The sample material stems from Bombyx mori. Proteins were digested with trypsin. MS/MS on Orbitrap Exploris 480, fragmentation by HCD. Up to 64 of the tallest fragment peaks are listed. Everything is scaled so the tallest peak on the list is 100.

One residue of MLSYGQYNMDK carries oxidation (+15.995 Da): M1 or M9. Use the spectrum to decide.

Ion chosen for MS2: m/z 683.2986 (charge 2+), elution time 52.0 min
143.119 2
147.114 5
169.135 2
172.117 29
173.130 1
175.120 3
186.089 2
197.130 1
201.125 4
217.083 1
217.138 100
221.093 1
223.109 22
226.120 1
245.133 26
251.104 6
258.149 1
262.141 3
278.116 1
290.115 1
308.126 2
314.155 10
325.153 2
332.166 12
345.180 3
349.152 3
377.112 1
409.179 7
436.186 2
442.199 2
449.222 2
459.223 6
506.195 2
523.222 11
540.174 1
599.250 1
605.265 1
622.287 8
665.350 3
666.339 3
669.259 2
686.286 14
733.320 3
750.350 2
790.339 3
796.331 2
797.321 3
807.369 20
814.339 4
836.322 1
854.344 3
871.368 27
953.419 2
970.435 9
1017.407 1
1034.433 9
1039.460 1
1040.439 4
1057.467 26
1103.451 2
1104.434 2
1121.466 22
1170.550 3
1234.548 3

The peptide is MLSYGQYNM[+15.9949]DK, with the modification on M9. Looking at b2 at 245.133, y7 at 871.368 and y9 at 1121.466, the match is with M9, not with M1.

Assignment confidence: confident, 99%
Ions assigned: 217.14 [a2], 871.37 [y7], 1057.47 [y9-CH4SO], 245.13 [b2], 223.11 [int(SY-CO)], 1121.47 [y9], 807.37 [y7-CH4SO], 686.29 [y5], 332.17 [b3], 523.22 [y4], 314.16 [b3-H2O], 970.44 [y8-CH4SO], 1034.43 [y8], 622.29 [y5-CH4SO], 409.18 [y3], 459.22 [y4-CH4SO], 251.10 [int(SY)], 147.11 [y1], 201.13 [int(LS)], 814.34 [y6], 854.34 [y7-NH3], 797.32 [y6-NH3], 262.14 [y2], 349.15 [int(YGQ)], 1234.55 [y10], 345.18 [y3-CH4SO], 1170.55 [y10-CH4SO], 506.20 [y4-NH3], 308.13 [int(SYG)], 436.19 [y7²⁺], 750.35 [y6-CH4SO], 186.09 [int(GQ)], 796.33 [y6-H2O], 1104.43 [y9-NH3], 669.26 [y5-NH3], 1103.45 [y9-H2O], 278.12 [int(YN)], 173.13 [int(LS-CO)], 290.12 [int(SYG-H2O)], 221.09 [int(YG)], 1017.41 [y8-NH3]